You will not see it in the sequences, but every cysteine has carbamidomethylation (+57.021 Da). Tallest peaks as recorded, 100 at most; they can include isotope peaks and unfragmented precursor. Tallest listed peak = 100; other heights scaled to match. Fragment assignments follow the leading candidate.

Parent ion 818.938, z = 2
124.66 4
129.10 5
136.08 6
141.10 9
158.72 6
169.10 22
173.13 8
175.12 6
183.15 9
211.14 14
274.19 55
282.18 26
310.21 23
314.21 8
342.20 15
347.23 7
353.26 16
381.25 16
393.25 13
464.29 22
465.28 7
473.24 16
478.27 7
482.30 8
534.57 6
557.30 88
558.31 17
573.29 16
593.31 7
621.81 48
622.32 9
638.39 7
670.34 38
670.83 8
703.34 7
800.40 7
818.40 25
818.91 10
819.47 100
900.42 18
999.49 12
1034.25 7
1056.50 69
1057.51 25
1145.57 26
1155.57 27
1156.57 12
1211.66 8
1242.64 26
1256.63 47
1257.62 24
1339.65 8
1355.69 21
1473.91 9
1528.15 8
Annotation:
175.12,y1 +R
274.19,y2 +V
557.30,y5 +PAD
900.42,y8 +NND
999.49,y9 +V
1056.50,y10 +G
1155.57,y11 +V
1256.63,y12 +T
1355.69,y13 +V
169.10,b2 +AP
282.18,b3 +I
381.25,b4 +V
482.30,b5 +T
638.39,b7 +VG
464.29,b5-H2O
141.10,a2
353.26,a4
183.15,internal PI-CO
211.14,internal PI
310.21,internal PIV
314.21,internal IVT
1057.51,y10+i
1156.57,y11+i
1257.62,y12+i
Leading candidate: APIVTVGVNNDPADVR, 99%
Modified residues: none
Matched intensity: 55%
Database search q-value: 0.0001
Protein match: Condensin complex subunit 3 (NCAPG, Q9BPX3)
Organism: Homo sapiens
Residues the ladder does not order: A1-P2, N9-D11, P12-D14

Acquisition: This one is from Homo sapiens. Experimental condition: strain: HEK293T; material: cells; genotype: 3x-FLAG-viperin overexpression; treatment: anti-FLAG pull-down; extract: anti-FLAG immunoprecipitation. Enzyme used for proteolysis: trypsin. Precursors were fragmented using HCD; instrument: Orbitrap Fusion.